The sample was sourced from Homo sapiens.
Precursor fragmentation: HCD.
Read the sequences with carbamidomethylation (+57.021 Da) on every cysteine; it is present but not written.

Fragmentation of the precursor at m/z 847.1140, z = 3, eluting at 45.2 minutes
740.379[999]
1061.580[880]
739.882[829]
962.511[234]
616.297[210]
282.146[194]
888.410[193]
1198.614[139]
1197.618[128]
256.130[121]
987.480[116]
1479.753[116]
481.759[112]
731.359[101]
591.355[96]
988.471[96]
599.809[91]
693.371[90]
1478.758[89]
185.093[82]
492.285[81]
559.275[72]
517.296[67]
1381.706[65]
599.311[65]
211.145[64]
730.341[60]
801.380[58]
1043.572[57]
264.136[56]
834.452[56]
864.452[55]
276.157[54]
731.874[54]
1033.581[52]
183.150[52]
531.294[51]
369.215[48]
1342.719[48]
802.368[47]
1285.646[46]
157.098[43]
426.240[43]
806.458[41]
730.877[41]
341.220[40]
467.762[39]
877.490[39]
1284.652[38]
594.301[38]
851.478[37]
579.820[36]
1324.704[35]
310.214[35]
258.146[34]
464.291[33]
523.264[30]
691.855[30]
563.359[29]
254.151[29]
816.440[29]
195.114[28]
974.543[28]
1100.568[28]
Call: SPALGLASHQVPPSPLVSANGPGEEK
Posterior probability: 0.99
Lower-ranked matches: none
Chemical formula: C111H179N31O37
Calculated mass: 2538.3078 Da
Precursor error: +4.9 ppm
Share of listed intensity explained: 88%
Cleavages seen: 18 of 25
Species: Homo sapiens
Order taken from the database: S1-P2, L6-H9, P22-E24, E25-K26
Fragment assignments: y_15^2+i = 740.38 | b_11 = 1061.58 | y_15^2 = 739.88 | b_10 = 962.51 | y_6 = 616.30 | internal PPS = 282.15 | y_9 = 888.41 | y_12+i = 1198.61 | y_12 = 1197.62 | b_3 = 256.13 | y_10 = 987.48 | y_15+i = 1479.75 | b_10^2 = 481.76 | internal PPSPLV = 591.36 | y_12^2+i = 599.81 | y_15 = 1478.76 | b_2 = 185.09 | internal PPSPL = 492.29 | y_5 = 559.28 | y_14 = 1381.71 | y_12^2 = 599.31 | internal PL = 211.15 | y_7 = 730.34 | y_8 = 801.38 | b_11-H2O = 1043.57 | internal PPS-H2O = 264.14 | b_9 = 834.45 | y_2 = 276.16 | a_11 = 1033.58 | internal PL-CO = 183.15 | b_11^2 = 531.29 | b_4 = 369.22 | b_14 = 1342.72 | y_13+i = 1285.65 | a_2 = 157.10 | b_5 = 426.24 | a_9 = 806.46 | y_15-H2O^2 = 730.88 | a_4 = 341.22 | y_13 = 1284.65 | b_12^2 = 579.82 | b_14-H2O = 1324.70 | internal PLV = 310.21 | y_2-H2O = 258.15 | b_9-H2O = 816.44 | internal PP = 195.11 | y_11 = 1100.57